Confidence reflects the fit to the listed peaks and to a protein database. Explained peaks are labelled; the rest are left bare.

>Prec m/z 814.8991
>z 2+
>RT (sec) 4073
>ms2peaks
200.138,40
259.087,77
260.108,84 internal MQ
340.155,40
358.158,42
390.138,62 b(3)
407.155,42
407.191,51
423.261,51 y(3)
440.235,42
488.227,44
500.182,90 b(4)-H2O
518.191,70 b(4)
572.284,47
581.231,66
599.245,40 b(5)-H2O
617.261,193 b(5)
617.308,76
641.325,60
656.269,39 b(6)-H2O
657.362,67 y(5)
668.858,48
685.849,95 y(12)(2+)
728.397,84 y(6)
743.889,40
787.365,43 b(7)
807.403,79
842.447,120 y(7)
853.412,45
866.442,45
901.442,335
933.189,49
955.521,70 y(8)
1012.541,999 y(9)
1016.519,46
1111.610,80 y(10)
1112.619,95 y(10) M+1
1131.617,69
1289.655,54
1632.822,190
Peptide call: EEMQVGINAYALYK
P(correct): 50%
Could also be: EEMQVGLNAYALYK, probability 50%
These differ only by I and L, which have the same mass.
Precursor neutral mass: 1627.784 Da

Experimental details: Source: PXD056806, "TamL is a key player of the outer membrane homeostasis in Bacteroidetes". The analysed material came from Flavobacterium johnsoniae. Sample details: medium: CYE medium. Proteolysis: trypsin. The instrument was timsTOF Pro.